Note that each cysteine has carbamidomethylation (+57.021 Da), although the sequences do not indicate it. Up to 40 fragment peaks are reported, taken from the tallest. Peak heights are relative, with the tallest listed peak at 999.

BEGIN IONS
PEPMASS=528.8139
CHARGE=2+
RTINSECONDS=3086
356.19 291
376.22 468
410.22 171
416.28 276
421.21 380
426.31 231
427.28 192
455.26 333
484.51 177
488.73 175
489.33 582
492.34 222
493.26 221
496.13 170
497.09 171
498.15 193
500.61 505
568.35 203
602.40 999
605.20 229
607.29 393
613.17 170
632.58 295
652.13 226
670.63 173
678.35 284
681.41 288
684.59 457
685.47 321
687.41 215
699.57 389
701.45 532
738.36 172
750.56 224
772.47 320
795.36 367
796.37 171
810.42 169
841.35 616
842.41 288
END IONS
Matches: {"VGGAAVLLSNR": "99%"}
Theoretical neutral mass: 1055.6087 Da
Cleavages seen: 5 of 10
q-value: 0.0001
Observed mass: 1055.613 Da
Order taken from the database: V1-A4, S9-R11
Fragment matches: 356.19: b5, 376.22: y3, 455.26: b6, 489.33: y4, 568.35: b7, 602.40: y5, 681.41: b8, 701.45: y6, 750.56: b9-H2O, 772.47: y7

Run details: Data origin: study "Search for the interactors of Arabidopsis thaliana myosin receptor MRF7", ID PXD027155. Sampled organism(s): Arabidopsis thaliana. Sample details: strain: Col-0; material: whole seedlings; genotype: overexpression of GFP-ΔMRF7 (lacking DUF593); treatment: GFP-Trap pull-down; time: 2 weeks; medium: half-strength MS agar; extract: GFP-Trap co-immunoprecipitate, in-gel trypsin digest. The digest was prepared with trypsin. Tandem mass spectra were obtained on LTQ Orbitrap Velos by means of CID fragmentation. The fragment scans are low resolution (about ±0.5 m/z).